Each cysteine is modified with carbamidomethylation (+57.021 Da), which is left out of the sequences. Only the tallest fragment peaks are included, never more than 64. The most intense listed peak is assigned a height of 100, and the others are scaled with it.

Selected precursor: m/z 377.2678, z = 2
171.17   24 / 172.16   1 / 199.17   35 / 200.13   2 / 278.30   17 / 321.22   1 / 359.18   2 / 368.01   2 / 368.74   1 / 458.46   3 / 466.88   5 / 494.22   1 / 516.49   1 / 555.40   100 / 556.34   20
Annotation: 359.18 -> y3 +LVK | 458.46 -> y4 +V | 555.40 -> y5 +P | 199.17 -> b2 +VV | 171.17 -> a2 | 278.30 -> b3-H2O or y5^2 | 556.34 -> y5+i
Leading candidate: VVPVLVK
Probability: 95%
Modified residues: none
Elemental formula: C37H68N8O8
Error: +6.7 ppm
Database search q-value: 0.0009
Order not shown by the fragments: L5-K7

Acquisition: Sample conditions: run type: standard; material: synthetic tryptic peptide pool. Setup: Orbitrap Fusion ETD, CID. The fragment scans are low resolution (about ±0.5 m/z). The peptides are synthetic standards.